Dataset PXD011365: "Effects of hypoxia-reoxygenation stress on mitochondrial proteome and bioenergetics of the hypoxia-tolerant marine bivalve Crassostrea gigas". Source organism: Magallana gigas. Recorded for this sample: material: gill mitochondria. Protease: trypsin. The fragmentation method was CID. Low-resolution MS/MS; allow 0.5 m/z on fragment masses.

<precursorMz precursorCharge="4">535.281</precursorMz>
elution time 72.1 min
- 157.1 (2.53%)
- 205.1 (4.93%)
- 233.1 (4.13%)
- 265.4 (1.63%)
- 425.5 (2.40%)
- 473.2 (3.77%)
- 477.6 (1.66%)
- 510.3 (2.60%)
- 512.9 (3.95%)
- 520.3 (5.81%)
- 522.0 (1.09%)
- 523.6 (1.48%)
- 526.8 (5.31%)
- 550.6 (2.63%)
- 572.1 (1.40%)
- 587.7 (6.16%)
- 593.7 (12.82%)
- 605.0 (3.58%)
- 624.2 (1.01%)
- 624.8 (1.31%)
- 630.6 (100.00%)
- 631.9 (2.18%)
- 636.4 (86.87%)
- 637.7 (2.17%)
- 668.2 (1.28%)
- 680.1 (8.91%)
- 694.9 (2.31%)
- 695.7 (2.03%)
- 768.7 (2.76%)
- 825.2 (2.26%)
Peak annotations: y10+++ = 425.5, y11++ = 694.9, y12++ = 768.7, y12+++ = 512.9, y13++ = 825.2, y13+++ = 550.6, y14+++ = 593.7, y15+++ = 636.4, y16+++ = 680.1, b2 = 233.1, b4-NH3 = 473.2, a2 = 205.1
Sequence: TMQEIFDMEKNIELLRK (confidence 99%)
Mods: none
Molecular formula: C93H156N24O29S2
Calculated mass: 2137.0911 Da
Backbone bonds with an ion: 7 of 16
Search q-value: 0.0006
Order not fixed by the main ion series: M8-K17